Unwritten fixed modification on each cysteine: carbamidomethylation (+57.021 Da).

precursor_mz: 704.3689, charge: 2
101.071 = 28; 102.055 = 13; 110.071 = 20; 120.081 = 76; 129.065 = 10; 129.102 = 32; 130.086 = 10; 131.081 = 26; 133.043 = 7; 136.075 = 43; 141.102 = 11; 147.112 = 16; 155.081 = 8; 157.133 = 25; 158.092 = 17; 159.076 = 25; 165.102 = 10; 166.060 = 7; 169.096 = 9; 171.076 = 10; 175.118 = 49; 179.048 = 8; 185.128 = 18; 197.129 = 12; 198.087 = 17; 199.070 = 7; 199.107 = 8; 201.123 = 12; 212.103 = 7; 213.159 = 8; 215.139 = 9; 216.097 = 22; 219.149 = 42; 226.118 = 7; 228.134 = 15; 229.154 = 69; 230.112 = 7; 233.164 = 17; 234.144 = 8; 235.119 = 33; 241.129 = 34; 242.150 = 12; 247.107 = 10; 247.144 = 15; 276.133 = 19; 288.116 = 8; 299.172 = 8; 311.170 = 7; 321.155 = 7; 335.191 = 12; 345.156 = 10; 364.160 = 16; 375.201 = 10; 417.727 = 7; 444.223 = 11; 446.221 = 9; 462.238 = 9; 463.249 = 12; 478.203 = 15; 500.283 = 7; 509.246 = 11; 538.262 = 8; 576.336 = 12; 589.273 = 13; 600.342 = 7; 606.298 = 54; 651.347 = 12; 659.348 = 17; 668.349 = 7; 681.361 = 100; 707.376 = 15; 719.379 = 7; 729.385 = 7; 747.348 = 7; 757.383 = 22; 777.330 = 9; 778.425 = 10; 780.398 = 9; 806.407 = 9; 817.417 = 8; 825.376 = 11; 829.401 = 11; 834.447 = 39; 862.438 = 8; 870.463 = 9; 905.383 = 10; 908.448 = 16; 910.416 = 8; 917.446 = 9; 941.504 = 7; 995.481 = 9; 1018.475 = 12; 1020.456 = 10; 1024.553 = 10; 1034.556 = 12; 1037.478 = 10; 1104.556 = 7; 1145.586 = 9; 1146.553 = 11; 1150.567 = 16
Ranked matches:
* TRLEQEIAT[+27.9949]YR, probability 90%
Theoretical neutral mass: 1406.7154 Da | Precursor mass error: +5.6 ppm | Share of listed intensity explained: 20% | Backbone bonds with an ion: 7 of 10 | Precursor neutral mass: 1406.723 Da | Residues the ladder does not order: T1-R2, Q5-E6, T9-Y10
Peaks accounted for: imm. Q = 101.071; imm. E = 102.055; imm. Y = 136.075; y1-NH3 = 158.092; y1 = 175.118; b2-NH3 = 241.129; y2-NH3 = 321.155; b4 = 500.283; y4 = 538.262; y5 = 651.347; a6 = 729.385; b6 = 757.383; b7 = 870.463; y7 = 908.448; b8 = 941.504; y8-NH3 = 1020.456; y8 = 1037.478; y9 = 1150.567

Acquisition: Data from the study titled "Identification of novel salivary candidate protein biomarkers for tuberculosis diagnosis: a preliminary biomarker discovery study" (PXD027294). Origin (species): Homo sapiens. Sample details: material: saliva. Protease for the digest: trypsin. The instrument was Q Exactive, and the fragmentation method was HCD.